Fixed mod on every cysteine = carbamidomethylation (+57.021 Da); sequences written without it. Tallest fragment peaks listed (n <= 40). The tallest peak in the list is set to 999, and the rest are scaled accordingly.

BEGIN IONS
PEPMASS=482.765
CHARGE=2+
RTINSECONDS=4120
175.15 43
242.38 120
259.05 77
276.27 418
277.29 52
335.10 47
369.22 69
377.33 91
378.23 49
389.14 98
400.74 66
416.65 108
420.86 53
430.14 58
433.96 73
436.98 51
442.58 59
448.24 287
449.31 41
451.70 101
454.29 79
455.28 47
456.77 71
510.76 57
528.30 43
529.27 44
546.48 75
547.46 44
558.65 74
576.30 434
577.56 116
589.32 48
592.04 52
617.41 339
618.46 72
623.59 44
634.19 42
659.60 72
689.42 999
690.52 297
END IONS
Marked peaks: 175.15 [y1] | 276.27 [y2 or b2] | 377.33 [y3] | 389.14 [b3] | 448.24 [y4] | 449.31 [y4 M+1] | 576.30 [y5] | 689.42 [y6] | 690.52 [y6 M+1]
Assignment: FQLQATTR
Est. probability: 99%
Mods: none; Explained intensity: 54%; Backbone bonds with an ion: 5 of 7; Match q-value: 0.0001; Protein match: Neural cell adhesion molecule L1 (L1CAM, A0A3Q1MLS9); Measured neutral mass: 963.515 Da

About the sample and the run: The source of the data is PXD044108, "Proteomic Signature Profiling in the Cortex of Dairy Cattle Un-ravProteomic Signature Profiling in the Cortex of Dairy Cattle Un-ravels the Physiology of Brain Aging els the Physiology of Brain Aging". Sample species: Bos taurus. Recorded for this sample: material: brain cortex; health: healthy; treatment: adult (7-12 years). The protease here was trypsin. Instrument: LTQ Orbitrap (fragmentation by CID). Fragments were measured at unit resolution, so match them within 0.5 m/z.